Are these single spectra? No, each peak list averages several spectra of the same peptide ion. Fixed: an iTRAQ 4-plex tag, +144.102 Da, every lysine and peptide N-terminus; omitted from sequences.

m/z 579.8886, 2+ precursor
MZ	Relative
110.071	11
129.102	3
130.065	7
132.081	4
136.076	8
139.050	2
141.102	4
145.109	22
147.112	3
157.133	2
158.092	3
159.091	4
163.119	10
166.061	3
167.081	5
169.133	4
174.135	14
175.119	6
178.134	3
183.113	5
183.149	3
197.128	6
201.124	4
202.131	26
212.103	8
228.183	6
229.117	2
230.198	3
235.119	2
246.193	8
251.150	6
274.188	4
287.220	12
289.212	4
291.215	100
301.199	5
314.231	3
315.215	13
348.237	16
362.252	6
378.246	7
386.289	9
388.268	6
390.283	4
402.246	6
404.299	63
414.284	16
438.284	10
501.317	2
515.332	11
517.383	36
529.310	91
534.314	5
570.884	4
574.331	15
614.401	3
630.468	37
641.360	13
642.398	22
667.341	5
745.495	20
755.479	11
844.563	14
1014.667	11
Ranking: {"GIVDILLK": 0.99}
Modifications: only the fixed ones
Chemical formula: C49[13C]6H99N11[15N]2O13
Intensity explained: 67%
Bond coverage: 7 of 7
Residues the ladder does not order: none
Annotated peaks:
291.215,y1
404.299,y2
517.383,y3
630.468,y4
745.495,y5
844.563,y6
202.131,b1
315.215,b2
414.284,b3
529.310,b4
642.398,b5
755.479,b6
274.188,y1-NH3
174.135,a1
287.220,a2
386.289,a3
501.317,a4
614.401,a5
570.884,p-H2O++
201.124,int DI-CO
229.117,int DI
145.109,intact tag

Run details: Derived from Plasmodium falciparum. Acquired with HCD fragmentation.